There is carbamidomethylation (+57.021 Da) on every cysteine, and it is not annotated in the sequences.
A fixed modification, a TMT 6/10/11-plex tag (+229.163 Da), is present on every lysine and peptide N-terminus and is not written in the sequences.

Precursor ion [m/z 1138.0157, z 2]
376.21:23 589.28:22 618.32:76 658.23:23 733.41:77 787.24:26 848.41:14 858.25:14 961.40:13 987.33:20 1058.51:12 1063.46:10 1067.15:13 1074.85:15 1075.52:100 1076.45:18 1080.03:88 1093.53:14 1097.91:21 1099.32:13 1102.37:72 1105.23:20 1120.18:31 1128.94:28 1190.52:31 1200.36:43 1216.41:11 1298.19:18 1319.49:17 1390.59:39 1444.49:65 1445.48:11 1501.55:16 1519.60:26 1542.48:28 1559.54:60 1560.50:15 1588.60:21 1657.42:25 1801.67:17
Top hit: ETES(ph)EAEDNLDDLEK (prob. 90%) or ET(ph)ESEAEDNLDDLEK (prob. 10%)
Chemical formula: C85[13C]8H150N19[15N]2O42P
Precursor mass error: -1.1 ppm
Bonds covered: 11 of 14
Source protein: Serine/arginine repetitive matrix protein 1 (SRRM1, Q8IYB3)
Neutral mass: 2274.017 Da
Fragment ions for the first candidate:
y1: 376.21
b3: 589.28
y3: 618.32
b4-H3PO4: 658.23
y4: 733.41
b5-H3PO4: 787.24
y5: 848.41
b6-H3PO4: 858.25
y6: 961.40
b7-H3PO4: 987.33
y7-NH3: 1058.51
y7: 1075.52
y7 M+1: 1076.45
b8-H3PO4: 1102.37
prec-H2O^2: 1128.94
y8: 1190.52
b8: 1200.36
b9-H3PO4: 1216.41
y9: 1319.49
y10: 1390.59
b11-H3PO4: 1444.49
b11-H3PO4 M+1: 1445.48
y11-H2O: 1501.55
y11: 1519.60
b11: 1542.48
b12-H3PO4: 1559.54
b12-H3PO4 M+1: 1560.50
y12-H3PO4: 1588.60
b12: 1657.42
b14-H3PO4: 1801.67

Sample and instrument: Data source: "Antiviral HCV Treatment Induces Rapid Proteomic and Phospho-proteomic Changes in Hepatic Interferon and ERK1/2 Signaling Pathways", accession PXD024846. Source organism: Homo sapiens. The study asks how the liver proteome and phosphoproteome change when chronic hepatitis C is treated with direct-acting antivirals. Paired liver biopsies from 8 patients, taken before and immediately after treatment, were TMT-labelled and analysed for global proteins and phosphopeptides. The sample: material: liver biopsy; clinical group: chronic hepatitis C virus infection; treatment: before and after direct-acting antiviral therapy mixed in TMT plex. Measured on Orbitrap Fusion. Low-resolution MS/MS; allow 0.5 m/z on fragment masses.